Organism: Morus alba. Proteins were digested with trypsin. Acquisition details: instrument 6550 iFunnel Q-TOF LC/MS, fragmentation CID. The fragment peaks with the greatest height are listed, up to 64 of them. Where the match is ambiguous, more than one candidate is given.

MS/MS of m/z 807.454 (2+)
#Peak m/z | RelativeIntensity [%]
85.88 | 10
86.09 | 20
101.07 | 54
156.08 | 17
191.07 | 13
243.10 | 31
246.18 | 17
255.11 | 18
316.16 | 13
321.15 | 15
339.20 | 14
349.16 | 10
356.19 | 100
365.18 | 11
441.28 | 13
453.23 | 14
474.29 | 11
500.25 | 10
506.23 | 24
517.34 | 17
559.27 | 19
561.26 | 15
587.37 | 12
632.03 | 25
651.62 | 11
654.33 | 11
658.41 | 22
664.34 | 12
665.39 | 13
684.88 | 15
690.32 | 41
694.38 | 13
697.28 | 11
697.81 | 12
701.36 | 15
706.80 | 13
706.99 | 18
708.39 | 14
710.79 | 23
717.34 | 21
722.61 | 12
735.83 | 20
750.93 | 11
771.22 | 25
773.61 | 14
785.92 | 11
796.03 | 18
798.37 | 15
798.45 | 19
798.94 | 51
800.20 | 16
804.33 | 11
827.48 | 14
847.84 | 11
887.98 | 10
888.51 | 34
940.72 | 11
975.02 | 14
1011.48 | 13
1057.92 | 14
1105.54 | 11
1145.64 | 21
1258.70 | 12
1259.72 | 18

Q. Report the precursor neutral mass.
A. Computed: 1612.893 Da. Method: (m/z − 1.00728) × 2.

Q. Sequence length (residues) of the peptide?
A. Its length is 15 residues.

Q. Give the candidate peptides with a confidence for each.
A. INQIGTVTEAIEVVK, fairly high, 90%

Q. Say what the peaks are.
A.
- imm L/I, 86.09
- imm Q, 101.07
- y(2), 246.18
- b(3), 356.19
- y(4), 474.29
- y(5), 587.37
- y(6), 658.41
- y(13)-H2O++, 684.88
- b(7)-H2O, 708.39
- y(14)++, 750.93
- p-H2O++, 798.45
- p-NH3++, 798.94
- y(8), 888.51
- y(11), 1145.64
- y(12), 1258.70